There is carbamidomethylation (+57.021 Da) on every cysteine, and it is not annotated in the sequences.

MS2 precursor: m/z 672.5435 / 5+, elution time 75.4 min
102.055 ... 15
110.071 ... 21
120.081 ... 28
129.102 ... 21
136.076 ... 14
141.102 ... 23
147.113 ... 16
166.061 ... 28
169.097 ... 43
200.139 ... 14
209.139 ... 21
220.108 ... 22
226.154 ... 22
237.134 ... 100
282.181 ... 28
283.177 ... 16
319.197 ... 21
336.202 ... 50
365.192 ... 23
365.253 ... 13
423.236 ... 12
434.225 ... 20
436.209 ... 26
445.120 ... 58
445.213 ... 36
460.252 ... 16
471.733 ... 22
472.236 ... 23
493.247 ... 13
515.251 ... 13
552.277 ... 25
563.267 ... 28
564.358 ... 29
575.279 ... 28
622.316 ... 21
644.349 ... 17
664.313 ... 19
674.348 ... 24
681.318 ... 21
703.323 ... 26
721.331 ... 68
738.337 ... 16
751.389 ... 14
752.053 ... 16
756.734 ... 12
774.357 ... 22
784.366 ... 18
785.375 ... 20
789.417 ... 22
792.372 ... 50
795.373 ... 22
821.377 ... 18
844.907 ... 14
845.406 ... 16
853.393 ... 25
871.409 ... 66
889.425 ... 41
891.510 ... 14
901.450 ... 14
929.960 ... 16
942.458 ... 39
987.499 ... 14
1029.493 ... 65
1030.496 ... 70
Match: no peptide assigned
Neutral mass: 3357.681 Da

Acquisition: The sample analysed here came from Homo sapiens. Experimental condition: material: umbilical artery; treatment: native (not decellularized). Protease used: trypsin. The peptide ions were fragmented by HCD; the mass spectrometer was LTQ.